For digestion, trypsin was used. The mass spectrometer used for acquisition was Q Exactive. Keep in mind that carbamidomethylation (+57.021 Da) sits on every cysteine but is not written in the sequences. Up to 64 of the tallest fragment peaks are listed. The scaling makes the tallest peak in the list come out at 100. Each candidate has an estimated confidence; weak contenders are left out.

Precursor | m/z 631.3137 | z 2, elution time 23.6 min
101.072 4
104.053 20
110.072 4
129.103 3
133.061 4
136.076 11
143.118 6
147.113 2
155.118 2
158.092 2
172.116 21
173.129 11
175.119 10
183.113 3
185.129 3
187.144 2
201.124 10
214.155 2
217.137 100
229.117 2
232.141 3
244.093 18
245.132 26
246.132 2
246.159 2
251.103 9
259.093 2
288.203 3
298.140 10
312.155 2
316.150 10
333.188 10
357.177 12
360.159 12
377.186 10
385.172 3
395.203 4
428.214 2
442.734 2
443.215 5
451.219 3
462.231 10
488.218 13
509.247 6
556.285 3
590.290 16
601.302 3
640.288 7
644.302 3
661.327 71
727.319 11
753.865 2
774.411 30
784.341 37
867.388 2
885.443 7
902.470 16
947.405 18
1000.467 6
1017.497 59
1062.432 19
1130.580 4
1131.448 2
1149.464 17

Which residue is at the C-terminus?
Residue: arginine (R).

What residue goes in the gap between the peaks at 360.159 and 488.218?
Difference 128.059, in line with glutamine (Q) (residue mass 128.059).

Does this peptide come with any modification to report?
The answer is no.

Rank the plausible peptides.
1. MIDQIAQESAR (prob. 0.99)

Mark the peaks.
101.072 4 immonium Q
104.053 20 immonium M
110.072 4 ?
129.103 3 ?
133.061 4 ?
136.076 11 ?
143.118 6 ?
147.113 2 ?
155.118 2 ?
158.092 2 y1-17
172.116 21 ?
173.129 11 ?
175.119 10 y1
183.113 3 ?
185.129 3 IA internal
187.144 2 ?
201.124 10 ID-28 internal
214.155 2 ?
217.137 100 a2
229.117 2 ID internal
232.141 3 ?
244.093 18 DQ internal
245.132 26 b2
246.132 2 b2 M+1
246.159 2 y2
251.103 9 ?
259.093 2 ?
288.203 3 ?
298.140 10 ?
312.155 2 ?
316.150 10 ?
333.188 10 y3
357.177 12 IDQ internal
360.159 12 b3
377.186 10 ?
385.172 3 ?
395.203 4 ?
428.214 2 DQIA internal
442.734 2 y8-18^2
443.215 5 ?
451.219 3 ?
462.231 10 y4
488.218 13 b4
509.247 6 y9^2
556.285 3 ?
590.290 16 y5
601.302 3 b5
640.288 7 ?
644.302 3 y6-17
661.327 71 y6
727.319 11 ?
753.865 2 ?
774.411 30 y7
784.341 37 ?
867.388 2 ?
885.443 7 y8-17
902.470 16 y8
947.405 18 ?
1000.467 6 y9-17
1017.497 59 y9
1062.432 19 ?
1130.580 4 y10
1131.448 2 ?
1149.464 17 ?

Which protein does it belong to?
NADH-quinone oxidoreductase subunit C/D (nuoC, Q7N2I9), residues 2 to 12.

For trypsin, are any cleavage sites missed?
No, none.